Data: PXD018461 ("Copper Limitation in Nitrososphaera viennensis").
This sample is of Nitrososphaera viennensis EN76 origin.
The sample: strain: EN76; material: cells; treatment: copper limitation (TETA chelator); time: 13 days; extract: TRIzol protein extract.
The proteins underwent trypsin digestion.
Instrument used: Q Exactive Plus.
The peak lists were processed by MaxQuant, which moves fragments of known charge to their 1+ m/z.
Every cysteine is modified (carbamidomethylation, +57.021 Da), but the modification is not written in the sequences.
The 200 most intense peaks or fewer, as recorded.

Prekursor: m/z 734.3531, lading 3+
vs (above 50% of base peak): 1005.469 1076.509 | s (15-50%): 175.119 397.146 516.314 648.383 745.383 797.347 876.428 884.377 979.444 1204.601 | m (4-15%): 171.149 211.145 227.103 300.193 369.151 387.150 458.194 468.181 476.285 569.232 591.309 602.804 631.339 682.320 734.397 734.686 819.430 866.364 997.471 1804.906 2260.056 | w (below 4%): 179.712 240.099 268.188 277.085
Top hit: SGDHATLDSIKAEMNDLIDR
Match confidence: 99%
Competing matches: nothing close
Mods: none; Molecular formula: C90H149N27O35S; Monoisotopic mass: 2200.0430 Da; Precursor error: -2.5 ppm; Matched intensity: 76%; Protein: Uncharacterized protein (NVIE_017410, A0A060HKK3); Location: 146-165; Species: Nitrososphaera viennensis; Observed mass: 2200.037 Da
Fragment matches:
* 175.119 = y1
* 369.151 = a4
* 397.146 = b4
* 468.181 = b5
* 516.314 = y4
* 569.232 = b6
* 602.804 = y10(2+)
* 631.339 = y5
* 682.320 = b7
* 745.383 = y6
* 797.347 = b8
* 866.364 = b9-18
* 876.428 = y7
* 884.377 = b9
* 979.444 = b10-18
* 997.471 = b10
* 1005.469 = y8
* 1076.509 = y9
* 1204.601 = y10
* 1804.906 = y16